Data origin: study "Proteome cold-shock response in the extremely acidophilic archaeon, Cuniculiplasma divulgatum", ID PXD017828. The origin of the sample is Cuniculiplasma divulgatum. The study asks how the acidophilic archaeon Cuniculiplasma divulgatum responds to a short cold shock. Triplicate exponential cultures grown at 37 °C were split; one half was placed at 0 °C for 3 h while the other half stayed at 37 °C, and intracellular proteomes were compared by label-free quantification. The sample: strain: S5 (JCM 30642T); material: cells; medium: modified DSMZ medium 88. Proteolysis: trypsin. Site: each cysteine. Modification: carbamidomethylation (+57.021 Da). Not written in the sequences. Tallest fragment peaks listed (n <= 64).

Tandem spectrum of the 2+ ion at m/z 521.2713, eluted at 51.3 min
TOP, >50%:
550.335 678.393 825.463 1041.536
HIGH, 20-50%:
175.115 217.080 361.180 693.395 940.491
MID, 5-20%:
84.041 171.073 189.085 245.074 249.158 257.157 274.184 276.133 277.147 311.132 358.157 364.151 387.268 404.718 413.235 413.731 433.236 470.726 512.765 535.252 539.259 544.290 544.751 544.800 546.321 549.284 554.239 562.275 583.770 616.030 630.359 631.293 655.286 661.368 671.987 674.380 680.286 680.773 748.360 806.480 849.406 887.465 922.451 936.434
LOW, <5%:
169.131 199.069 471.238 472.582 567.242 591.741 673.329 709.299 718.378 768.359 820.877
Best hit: TDFQYIVR, probability 0.99
Modifications: none
Chemical formula: C48H72N12O14
Calculated monoisotopic mass: 1040.5291 Da
Precursor error: -1.0 ppm
Share of listed intensity explained: 58%
Cleavages seen: 6 of 7
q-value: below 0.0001
Taxon: Cuniculiplasma divulgatum
Observed mass: 1040.528 Da
Explained peaks: {"189.085": "a2", "199.069": "b2-18", "217.080": "b2", "257.157": "y2-17", "274.184": "y2", "276.133": "internal FQ", "364.151": "b3", "387.268": "y3", "404.718": "y6-17^2+", "413.235": "y6^2+", "512.765": "p-17^2+", "550.335": "y4", "661.368": "y5-17", "678.393": "y5", "768.359": "b6", "825.463": "y6", "849.406": "b7-18", "940.491": "y7", "1041.536": "p"}